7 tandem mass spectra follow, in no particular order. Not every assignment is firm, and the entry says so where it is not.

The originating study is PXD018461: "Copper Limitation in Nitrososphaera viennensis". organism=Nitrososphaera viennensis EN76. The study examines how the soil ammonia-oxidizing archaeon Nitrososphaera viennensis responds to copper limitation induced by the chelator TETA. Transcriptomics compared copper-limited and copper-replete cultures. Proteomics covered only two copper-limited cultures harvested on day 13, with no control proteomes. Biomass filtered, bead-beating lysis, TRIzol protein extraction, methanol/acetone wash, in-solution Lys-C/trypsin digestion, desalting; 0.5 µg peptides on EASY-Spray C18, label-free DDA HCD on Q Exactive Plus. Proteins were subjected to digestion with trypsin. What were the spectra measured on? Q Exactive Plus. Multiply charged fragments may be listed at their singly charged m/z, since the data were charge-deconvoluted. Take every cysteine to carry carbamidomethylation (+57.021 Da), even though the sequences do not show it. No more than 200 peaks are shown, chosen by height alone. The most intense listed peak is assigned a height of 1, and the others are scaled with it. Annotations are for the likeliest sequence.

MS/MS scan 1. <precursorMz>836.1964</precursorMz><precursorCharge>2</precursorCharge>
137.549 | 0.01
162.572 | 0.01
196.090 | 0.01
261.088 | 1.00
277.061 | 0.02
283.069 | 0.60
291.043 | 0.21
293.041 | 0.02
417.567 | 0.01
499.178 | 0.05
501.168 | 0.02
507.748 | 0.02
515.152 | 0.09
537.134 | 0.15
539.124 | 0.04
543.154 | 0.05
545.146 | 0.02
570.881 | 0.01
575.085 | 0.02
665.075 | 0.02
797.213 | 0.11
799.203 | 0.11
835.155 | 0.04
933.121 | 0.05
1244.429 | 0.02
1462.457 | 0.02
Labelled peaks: no assignments
Best hit: no peptide assigned

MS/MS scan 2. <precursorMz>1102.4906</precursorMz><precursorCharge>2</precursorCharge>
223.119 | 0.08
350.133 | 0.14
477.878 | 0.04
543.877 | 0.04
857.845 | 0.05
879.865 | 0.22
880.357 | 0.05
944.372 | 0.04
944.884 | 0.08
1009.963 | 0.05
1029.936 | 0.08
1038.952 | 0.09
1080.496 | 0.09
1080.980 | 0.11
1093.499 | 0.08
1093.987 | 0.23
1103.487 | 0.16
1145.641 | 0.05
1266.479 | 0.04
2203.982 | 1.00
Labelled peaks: no assignments
Best hit: no peptide assigned

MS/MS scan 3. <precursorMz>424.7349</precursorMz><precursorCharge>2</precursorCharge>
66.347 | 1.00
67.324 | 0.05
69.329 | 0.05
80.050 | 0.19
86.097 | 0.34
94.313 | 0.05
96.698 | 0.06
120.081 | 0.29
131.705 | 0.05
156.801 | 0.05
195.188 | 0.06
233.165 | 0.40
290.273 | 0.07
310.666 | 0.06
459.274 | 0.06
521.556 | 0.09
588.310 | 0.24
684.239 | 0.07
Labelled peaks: imm(L/I) 86.097, imm(F) 120.081, a2 233.165, y4 459.274, y5 588.310
Best hit: FIEVANR
Confidence: likely
Runners-up: none close

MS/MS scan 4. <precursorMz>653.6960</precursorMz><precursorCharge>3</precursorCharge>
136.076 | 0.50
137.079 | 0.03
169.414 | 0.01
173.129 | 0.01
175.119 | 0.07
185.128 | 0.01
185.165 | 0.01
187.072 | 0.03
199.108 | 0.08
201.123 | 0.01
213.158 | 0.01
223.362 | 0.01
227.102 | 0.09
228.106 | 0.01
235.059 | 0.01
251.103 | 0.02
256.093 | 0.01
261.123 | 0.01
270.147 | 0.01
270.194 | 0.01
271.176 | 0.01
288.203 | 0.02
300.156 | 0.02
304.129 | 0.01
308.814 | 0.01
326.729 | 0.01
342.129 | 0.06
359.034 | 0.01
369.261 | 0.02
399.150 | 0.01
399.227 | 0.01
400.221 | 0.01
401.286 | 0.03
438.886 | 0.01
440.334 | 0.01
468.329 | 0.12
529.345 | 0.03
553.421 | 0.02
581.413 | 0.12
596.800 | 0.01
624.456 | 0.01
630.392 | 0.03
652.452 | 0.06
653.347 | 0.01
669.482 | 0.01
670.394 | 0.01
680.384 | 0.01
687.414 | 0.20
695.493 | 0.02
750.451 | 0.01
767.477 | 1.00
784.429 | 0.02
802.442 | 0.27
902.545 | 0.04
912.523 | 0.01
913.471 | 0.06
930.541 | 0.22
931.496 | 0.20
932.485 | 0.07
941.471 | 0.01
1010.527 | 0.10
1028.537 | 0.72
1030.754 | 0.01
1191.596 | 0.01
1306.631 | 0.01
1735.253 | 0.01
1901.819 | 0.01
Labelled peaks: no assignments
Best hit: none found

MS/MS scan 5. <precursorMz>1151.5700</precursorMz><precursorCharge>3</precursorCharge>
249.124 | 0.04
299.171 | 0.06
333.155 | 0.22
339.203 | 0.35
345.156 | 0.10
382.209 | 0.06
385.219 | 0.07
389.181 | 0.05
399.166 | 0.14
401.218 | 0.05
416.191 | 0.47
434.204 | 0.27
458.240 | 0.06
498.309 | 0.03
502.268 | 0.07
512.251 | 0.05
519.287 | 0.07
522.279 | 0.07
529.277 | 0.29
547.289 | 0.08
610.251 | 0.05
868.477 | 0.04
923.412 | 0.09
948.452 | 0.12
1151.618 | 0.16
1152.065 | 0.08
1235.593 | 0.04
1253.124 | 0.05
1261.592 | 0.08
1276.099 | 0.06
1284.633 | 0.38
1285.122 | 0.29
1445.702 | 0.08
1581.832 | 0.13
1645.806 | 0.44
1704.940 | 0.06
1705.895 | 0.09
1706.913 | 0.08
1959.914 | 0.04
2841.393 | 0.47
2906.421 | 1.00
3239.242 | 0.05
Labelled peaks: no assignments
Best hit: unidentified

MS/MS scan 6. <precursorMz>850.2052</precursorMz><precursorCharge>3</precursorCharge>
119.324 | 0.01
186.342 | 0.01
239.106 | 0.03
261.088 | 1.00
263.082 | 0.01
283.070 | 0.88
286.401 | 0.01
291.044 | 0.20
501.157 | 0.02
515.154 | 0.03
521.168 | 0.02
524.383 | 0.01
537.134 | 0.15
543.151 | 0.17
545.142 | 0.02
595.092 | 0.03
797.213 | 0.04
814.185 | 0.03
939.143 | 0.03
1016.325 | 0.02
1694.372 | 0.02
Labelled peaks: no assignments
Best hit: no reliable match

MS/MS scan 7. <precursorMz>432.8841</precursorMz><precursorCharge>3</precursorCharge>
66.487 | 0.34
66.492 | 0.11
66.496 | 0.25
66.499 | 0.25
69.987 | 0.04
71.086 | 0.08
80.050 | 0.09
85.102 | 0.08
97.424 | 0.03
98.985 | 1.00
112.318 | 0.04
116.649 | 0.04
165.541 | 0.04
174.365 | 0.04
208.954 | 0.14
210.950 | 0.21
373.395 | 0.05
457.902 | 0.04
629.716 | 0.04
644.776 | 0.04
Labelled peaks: no assignments
Best hit: none found